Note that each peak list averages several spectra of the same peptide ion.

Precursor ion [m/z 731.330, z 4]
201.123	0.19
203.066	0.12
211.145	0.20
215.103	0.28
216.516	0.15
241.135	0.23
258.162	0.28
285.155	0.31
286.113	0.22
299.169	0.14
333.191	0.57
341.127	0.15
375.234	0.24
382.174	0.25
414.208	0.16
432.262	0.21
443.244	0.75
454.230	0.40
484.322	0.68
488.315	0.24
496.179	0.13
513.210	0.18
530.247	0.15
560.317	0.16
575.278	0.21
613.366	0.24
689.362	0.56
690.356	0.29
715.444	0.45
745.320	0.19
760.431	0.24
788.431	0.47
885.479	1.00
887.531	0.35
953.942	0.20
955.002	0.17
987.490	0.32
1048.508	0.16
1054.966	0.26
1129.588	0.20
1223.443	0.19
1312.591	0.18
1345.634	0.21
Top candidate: MNN[Deamidated]GLVDASDFDDERNGWPVEQVWK
Confidence: about even, 40%
Alternative assignments: MNNGLVDASDFDDERN[Deamidated]GWPVEQVWK (less likely, 35%); MN[Deamidated]NGLVDASDFDDERNGWPVEQVWK (less likely, 10%)
Positional isomers that this scan does not fully resolve.
Peak labels, taking the likeliest candidate: 333.191 [y2 +WK]; 432.262 [y3 +V]; 560.317 [y4 +Q]; 689.362 [y5 +E]; 788.431 [y6 +V]; 885.479 [y7 +P]; 443.244 [y7^2]; 745.320 [b7]; 513.210 [b5-H2O]; 414.208 [int QVW]; 454.230 [int PVEQ]; 690.356 [y5+i]

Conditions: Material from Escherichia coli was analysed. MS2 fragmentation method: HCD.